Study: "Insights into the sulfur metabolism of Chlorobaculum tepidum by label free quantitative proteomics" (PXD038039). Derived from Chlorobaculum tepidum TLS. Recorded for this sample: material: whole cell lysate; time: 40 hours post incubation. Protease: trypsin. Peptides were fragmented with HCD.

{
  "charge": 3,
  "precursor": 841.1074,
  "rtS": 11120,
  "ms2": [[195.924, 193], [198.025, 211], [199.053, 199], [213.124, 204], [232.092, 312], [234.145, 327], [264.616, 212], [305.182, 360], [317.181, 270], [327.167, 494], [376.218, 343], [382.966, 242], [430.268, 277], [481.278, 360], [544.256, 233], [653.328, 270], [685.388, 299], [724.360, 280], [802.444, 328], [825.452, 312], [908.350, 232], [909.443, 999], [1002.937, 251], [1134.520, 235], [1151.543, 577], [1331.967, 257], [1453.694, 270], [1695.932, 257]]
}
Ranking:
- SGSIINIASIIGLMGNAGQANYAASK: highly likely
Matched intensity: 55% | Backbone bonds with an ion: 9 of 25 | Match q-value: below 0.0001 | Protein match: 3-oxoacyl-[acyl-carrier-protein] reductase (fabG, Q8KAP0) | Protein positions: 132-157 | Organism: Chlorobaculum tepidum | Order not fixed by the main ion series: S1-S3, I4-I7, A8-M14, G15-A17, G18-Q19, N21-Y22, S25-K26
Fragment ions: y2 +SK (234.145) | y3 +A (305.182) | y4 +A (376.218) | y6 +NY (653.328) | y6²⁺ (327.167) | y7 +A (724.360) | y9 +GQ (909.443) | y12 +GNA (1151.543) | b3 +SGS (232.092) | b7 (685.388) | y12-NH3 (1134.520) | b9-H2O (825.452)